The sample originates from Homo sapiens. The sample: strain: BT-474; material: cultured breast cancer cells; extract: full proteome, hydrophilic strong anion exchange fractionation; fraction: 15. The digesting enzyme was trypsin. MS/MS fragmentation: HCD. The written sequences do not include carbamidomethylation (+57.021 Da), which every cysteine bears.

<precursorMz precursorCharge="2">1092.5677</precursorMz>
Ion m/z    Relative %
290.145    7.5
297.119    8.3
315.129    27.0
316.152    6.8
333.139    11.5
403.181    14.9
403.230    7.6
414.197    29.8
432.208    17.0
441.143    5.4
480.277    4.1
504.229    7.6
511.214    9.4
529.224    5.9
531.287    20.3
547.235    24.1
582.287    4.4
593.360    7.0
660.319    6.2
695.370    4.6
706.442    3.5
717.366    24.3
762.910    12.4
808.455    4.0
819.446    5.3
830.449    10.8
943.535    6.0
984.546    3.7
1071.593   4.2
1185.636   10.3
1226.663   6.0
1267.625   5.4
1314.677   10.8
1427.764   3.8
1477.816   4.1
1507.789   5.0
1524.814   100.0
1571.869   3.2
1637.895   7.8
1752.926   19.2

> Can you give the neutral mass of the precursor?
The expression (m/z − 1.00728) × 2 evaluates to 2183.121 Da.

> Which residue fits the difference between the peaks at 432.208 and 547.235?
That is a gap of 115.027, so it matches aspartate (D) (residue mass 115.027).

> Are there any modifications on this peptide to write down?
Yes: carbamylation on the N-terminus.

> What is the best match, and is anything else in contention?
(carb)-TSTVDLPIENQLLWQIDR
P(correct): 0.99

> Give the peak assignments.
290.15 is y2 | 403.23 is y3 | 531.29 is y4 | 717.37 is y5 | 830.45 is y6 | 943.54 is y7 | 1071.59 is y8 | 1185.64 is y9 | 1314.68 is y10 | 1427.76 is y11 | 1524.81 is y12 | 762.91 is y12++ | 1637.90 is y13 | 819.45 is y13++ | 1752.93 is y14 | 333.14 is b3 | 432.21 is b4 | 547.24 is b5 | 660.32 is b6 | 1507.79 is y12-NH3 | 315.13 is b3-H2O | 414.20 is b4-H2O | 529.22 is b5-H2O | 316.15 is TVD internal | 403.18 is STVD internal | 582.29 is PIENQ internal | 695.37 is PIENQL internal

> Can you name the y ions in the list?
y2, y3, y4, y5, y6, y7, y8, y9, y10, y11, y12, y13 and y14.